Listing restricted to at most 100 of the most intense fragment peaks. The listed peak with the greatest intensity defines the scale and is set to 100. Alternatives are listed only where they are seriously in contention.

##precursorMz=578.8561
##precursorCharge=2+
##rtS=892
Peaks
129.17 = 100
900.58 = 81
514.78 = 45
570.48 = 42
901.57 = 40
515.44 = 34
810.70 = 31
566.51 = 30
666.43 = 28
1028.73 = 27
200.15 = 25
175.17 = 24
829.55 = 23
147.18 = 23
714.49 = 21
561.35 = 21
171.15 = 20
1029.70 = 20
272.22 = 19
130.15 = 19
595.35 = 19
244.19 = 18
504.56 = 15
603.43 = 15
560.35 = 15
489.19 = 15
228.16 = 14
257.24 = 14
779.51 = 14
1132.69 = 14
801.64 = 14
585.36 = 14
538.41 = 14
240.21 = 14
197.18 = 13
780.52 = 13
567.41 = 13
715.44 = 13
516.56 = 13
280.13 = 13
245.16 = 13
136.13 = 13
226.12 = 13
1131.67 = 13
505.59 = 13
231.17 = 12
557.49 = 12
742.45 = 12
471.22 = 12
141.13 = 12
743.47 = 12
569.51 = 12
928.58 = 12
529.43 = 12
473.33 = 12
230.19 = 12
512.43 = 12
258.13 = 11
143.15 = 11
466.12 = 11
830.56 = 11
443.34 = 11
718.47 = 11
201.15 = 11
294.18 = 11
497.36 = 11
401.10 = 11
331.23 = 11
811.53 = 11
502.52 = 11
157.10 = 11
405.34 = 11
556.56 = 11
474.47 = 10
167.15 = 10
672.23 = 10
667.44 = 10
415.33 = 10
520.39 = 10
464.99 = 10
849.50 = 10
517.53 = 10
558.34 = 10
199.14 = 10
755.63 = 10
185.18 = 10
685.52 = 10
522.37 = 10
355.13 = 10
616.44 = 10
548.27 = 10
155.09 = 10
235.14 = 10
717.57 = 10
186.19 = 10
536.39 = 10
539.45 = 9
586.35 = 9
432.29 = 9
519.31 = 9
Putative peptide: KKADEAIIIR [near certain]
Mods: none
Monoisotopic mass: 1155.6976 Da
Backbone bonds with an ion: 5 of 9
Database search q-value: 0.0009
Neutral mass: 1155.698 Da
Order taken from the database: E5-I9
Explained peaks:
175.17,y1
240.21,b2-NH3
257.24,b2
415.33,a4 or y7 2+
443.34,b4
497.36,y4-NH3
514.78,y9 2+
714.49,y6
829.55,y7
830.56,y7 isotope
900.58,y8
901.57,y8 isotope
1028.73,y9
1029.70,y9 isotope

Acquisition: The sample was prepared from Exaiptasia diaphana. Experimental condition: material: host tissue fraction (symbionts removed). Proteolytic enzyme: trypsin. Mass spectrometer: Orbitrap Fusion Lumos. Fragmentation method: HCD. Fragments were measured at unit resolution, so match them within 0.5 m/z.